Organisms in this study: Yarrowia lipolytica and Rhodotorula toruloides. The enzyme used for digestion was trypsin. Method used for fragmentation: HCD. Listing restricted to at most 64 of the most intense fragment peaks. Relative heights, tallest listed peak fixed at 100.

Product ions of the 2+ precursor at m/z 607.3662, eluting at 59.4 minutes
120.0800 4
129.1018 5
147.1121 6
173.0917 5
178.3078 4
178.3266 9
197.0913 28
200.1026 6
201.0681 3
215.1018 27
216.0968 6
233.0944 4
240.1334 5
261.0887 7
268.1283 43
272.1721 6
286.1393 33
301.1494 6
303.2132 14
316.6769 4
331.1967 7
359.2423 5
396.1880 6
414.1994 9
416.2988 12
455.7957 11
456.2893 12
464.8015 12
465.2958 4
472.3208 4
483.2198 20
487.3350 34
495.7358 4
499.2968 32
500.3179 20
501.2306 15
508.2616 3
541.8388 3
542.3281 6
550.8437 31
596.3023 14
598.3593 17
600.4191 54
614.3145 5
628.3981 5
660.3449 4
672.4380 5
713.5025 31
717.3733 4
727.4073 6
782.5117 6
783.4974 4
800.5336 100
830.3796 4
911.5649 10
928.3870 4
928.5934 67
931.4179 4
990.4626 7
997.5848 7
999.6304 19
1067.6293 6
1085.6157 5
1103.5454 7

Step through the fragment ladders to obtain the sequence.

The precursor ion at m/z 607.3662 carries charge 2+, so its neutral mass is 1212.718 Da.

Beginning at water plus a proton (19.018), read the y ions from the C-terminus:
y1 147.1121: +128.0943 = K
y2 303.2132: +156.1011 = R
y3 416.2988: +113.0856 = L/I
y4 487.3350: +71.0362 = A
y5 600.4191: +113.0841 = L/I
y6 713.5025: +113.0834 = L/I
y7 800.5336: +87.0311 = S
y8 928.5934: +128.0598 = Q
y9 999.6304: +71.0370 = A
How far from the last y ion to MH+? 214.09 = maybe D + V; order not shown

Stepping through the b ions from the N-terminus, beginning from a proton (1.007):
b2 215.1018: +214.0945 = maybe D + V; order not shown
b3 286.1393: +71.0375 = A
b4 414.1994: +128.0601 = Q
b5 501.2306: +87.0312 = S
b6 614.3145: +113.0839 = L/I
b7 727.4073: +113.0928 = L/I
b? 1067.6293: +340.2220 = a gap, left open
Final b -> MH+ less water: 128.09 = K

These singly charged ions give only part of the sequence: [214.0945 Da]AQSLLALRK. I and L are not distinguished.

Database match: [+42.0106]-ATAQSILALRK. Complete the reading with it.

214.0945: [+42.0106]-AT, 214.095 by calculation
Peptide mass: 1212.719 Da (calculated).

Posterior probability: 99%
Annotation:
ion	m/z
y7	800.53
y8	928.59
y5	600.42
b3-H2O	268.13
y4	487.34
b3	286.14
y6	713.50
y10^2	550.84
b2-H2O	197.09
b2	215.10
b5-H2O	483.22
y9^2	500.32
y9	999.63
precursor-H2O^2	598.36
b5	501.23
b6-H2O	596.30
y2	303.21
y8^2	464.80
y8-NH3^2	456.29
y3	416.30
y8-H2O^2	455.80
y8-NH3	911.56
b4	414.20
y1	147.11
b10	1067.63
int QS	216.10
b4-H2O	396.19
b7	727.41
y10-NH3^2	542.33
int AQ	200.10
int TAQ	301.15
y1-H2O	129.10
int TA	173.09
b6	614.31
y10-H2O^2	541.84